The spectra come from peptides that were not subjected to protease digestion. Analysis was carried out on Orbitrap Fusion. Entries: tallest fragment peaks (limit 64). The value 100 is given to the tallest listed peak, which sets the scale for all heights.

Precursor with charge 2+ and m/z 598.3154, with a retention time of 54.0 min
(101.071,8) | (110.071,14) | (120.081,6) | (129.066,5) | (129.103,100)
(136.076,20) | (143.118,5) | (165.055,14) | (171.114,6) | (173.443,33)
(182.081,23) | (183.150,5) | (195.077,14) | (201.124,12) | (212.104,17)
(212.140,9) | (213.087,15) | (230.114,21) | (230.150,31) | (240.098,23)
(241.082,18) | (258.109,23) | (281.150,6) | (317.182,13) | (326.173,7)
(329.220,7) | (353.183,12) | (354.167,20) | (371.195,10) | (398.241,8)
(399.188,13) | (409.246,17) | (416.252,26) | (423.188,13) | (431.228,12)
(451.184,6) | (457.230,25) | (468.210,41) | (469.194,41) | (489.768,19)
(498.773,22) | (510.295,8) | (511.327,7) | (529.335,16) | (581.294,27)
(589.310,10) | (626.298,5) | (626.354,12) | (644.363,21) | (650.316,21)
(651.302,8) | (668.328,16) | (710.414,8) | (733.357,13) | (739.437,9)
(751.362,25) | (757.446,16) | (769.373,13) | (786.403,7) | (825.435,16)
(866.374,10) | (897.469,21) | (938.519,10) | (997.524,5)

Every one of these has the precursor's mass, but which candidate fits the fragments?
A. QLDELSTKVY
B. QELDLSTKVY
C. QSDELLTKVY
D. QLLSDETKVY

Best fit: B
Matched fragment ions of the b and y series: 5 for A, 9 for B, 4 for C and 4 for D.

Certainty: 0.99
Ion assignments: [(101.07, "a1"), (136.08, "imm(Y)"), (182.08, "y1"), (201.12, "int. LS"), (212.14, "int. TK-H2O"), (230.11, "a2"), (230.15, "int. TK"), (240.10, "b2-H2O"), (241.08, "b2-NH3"), (258.11, "b2"), (281.15, "y2"), (317.18, "int. STK"), (329.22, "int. TKV"), (353.18, "b3-H2O"), (354.17, "b3-NH3"), (371.20, "b3"), (409.25, "y3"), (416.25, "int. STKV"), (468.21, "b4-H2O"), (469.19, "b4-NH3"), (498.77, "b9-H2O(2+)"), (510.30, "y4"), (581.29, "b5-H2O"), (589.31, "precursor-H2O(2+)"), (668.33, "b6-H2O"), (710.41, "y6"), (769.37, "b7-H2O"), (825.44, "y7"), (897.47, "b8-H2O"), (938.52, "y8"), (997.52, "b9-NH3")]